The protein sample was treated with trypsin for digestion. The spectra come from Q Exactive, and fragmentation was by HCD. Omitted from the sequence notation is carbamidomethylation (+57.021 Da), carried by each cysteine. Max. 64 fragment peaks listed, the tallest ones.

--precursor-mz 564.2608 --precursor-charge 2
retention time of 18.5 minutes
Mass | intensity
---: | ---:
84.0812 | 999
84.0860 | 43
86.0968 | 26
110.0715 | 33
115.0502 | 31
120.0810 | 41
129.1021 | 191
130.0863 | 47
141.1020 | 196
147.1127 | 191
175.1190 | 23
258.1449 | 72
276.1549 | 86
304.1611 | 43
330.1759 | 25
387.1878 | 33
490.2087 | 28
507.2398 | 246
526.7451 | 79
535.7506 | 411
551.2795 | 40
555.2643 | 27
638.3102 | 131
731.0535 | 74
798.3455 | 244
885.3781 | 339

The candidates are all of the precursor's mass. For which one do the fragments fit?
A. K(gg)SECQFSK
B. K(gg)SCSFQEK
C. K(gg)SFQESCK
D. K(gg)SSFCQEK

K(gg)SCSFQEK, listed as B.

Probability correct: 99%
Peaks accounted for:
84.08 imm K-NH3
885.38 y(7)
798.35 y(6)
129.10 y(1)-H2O
147.11 y(1)
638.31 y(5)
276.15 y(2)
258.14 y(2)-H2O
130.09 y(1)-NH3
120.08 imm F
551.28 y(4)
387.19 y(3)-NH3
490.21 b(3)
555.26 parent-H2O²⁺
330.18 b(2)